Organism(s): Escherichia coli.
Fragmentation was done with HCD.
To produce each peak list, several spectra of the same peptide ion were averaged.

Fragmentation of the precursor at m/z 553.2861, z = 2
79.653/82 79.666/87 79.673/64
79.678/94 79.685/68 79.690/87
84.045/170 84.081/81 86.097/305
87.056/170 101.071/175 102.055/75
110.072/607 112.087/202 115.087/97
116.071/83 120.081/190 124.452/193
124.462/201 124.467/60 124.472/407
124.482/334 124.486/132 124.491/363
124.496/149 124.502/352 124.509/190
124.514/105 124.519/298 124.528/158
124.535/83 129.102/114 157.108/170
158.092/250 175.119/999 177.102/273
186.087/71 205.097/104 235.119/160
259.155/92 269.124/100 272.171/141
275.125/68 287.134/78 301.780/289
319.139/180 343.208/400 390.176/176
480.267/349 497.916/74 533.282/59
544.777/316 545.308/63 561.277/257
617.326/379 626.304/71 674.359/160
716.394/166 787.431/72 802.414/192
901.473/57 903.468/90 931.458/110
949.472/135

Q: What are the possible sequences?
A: GFNAVHHPAR
ID confidence: 0.99

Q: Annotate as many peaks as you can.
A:
87.056  immonium N
110.072  immonium H
112.087  immonium R-NH3
120.081  immonium F
157.108  y1-H2O
158.092  y1-NH3
175.119  y1
177.102  a2
205.097  b2
319.139  b3
343.208  y3
390.176  b4
480.267  y4
544.777  parent-NH3²⁺
617.326  y5
626.304  b6
716.394  y6
787.431  y7
901.473  y8
903.468  a9
931.458  b9

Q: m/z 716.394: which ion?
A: The identity of the m/z 716.394 peak is y6: the last 6 residues (VHHPAR), charge 1+.

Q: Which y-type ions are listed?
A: y1, y3, y4, y5, y6, y7 and y8.

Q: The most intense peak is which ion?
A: The identity of the m/z 175.119 peak is y1: the last residue (R), charge 1+.